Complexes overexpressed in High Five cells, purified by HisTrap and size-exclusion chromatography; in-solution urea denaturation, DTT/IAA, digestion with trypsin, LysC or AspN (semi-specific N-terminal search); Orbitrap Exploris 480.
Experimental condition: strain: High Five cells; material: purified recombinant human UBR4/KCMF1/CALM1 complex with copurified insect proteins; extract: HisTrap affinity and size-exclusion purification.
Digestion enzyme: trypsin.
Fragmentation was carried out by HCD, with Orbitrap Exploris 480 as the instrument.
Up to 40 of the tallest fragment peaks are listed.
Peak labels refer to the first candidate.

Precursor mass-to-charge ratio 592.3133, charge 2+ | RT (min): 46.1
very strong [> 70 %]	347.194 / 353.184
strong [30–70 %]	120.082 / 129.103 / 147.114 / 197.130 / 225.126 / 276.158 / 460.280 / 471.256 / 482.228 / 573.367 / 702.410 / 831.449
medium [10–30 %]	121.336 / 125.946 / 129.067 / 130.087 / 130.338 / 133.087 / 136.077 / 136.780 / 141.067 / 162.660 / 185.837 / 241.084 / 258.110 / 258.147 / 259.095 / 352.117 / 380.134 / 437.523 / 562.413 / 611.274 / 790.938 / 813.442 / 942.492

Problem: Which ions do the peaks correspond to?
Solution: 129.103 is y1-H2O | 130.087 is y1-NH3 | 147.114 is y1 | 197.130 is a2 | 225.126 is b2 | 241.084 is internal EE-H2O | 258.110 is internal QE | 258.147 is y2-H2O | 259.095 is internal EE | 276.158 is y2 | 347.194 is y3 | 353.184 is b3 | 460.280 is y4 | 471.256 is y8-H2O++ | 482.228 is b4 | 573.367 is y5 | 611.274 is b5 | 702.410 is y6 | 813.442 is y7-H2O | 831.449 is y7 | 942.492 is y8-NH3

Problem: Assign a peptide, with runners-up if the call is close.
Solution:
1. [-17.0265]-QLQEELIAEK [very high]